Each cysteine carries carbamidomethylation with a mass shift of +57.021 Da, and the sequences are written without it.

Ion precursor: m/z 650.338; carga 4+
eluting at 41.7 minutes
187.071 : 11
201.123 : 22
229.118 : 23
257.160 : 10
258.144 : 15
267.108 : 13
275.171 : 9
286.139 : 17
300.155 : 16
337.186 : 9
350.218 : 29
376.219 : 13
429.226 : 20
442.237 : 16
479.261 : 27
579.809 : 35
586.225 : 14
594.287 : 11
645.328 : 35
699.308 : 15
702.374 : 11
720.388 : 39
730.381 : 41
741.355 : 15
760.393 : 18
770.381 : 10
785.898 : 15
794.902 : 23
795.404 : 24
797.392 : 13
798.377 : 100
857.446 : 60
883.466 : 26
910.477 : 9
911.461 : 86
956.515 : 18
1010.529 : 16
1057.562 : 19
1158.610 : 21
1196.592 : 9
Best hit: VIHEN[Deamidated]FGIVEGLMTTVHATTATQK
Estimated confidence: firm, 99%
Competing matches: none close
Mods: deamidation on N5
Elemental formula: C114H184N30O37S
Bond coverage: 17 of 23
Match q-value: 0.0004
Protein: Glyceraldehyde-3-phosphate dehydrogenase (Cthe_0137, A3DBP9)
Protein positions: 162-185
Protein's organism: Acetivibrio thermocellus
Order taken from the database: V1-H3, A18-A21, Q23-K24
Peak assignments:
187.071 : 11 (int EG)
201.123 : 22 (int TV)
229.118 : 23 (int VE)
257.160 : 10 (y2-18)
258.144 : 15 (y2-17)
267.108 : 13 (int HE)
275.171 : 9 (y2)
286.139 : 17 (int VEG)
300.155 : 16 (int EGL)
337.186 : 9 (unassigned)
350.218 : 29 (b3)
376.219 : 13 (y3)
429.226 : 20 (y8^2)
442.237 : 16 (unassigned)
479.261 : 27 (b4)
579.809 : 35 (y11^2)
586.225 : 14 (unassigned)
594.287 : 11 (b5)
645.328 : 35 (y12^2)
699.308 : 15 (unassigned)
702.374 : 11 (y7-18)
720.388 : 39 (y7)
730.381 : 41 (y14^2)
741.355 : 15 (b6)
760.393 : 18 (unassigned)
770.381 : 10 (a7)
785.898 : 15 (y15-18^2)
794.902 : 23 (y15^2)
795.404 : 24 (y15^2 13C)
797.392 : 13 (unassigned)
798.377 : 100 (b7)
857.446 : 60 (y8)
883.466 : 26 (a8)
910.477 : 9 (unassigned)
911.461 : 86 (b8)
956.515 : 18 (y9)
1010.529 : 16 (b9)
1057.562 : 19 (y10)
1158.610 : 21 (y11)
1196.592 : 9 (b11)

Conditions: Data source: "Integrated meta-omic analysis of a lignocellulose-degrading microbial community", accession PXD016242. Recorded for this sample: organism: SEM1b microbial consortium (Ruminiclostridium thermocellum, Coprothermobacter proteolyticus, Methanothermobacter thermautotrophicus and others); material: cells from culture; medium: spruce cellulose medium; time: 13 h. The digesting enzyme was trypsin. Instrument: Q Exactive; fragmentation: HCD.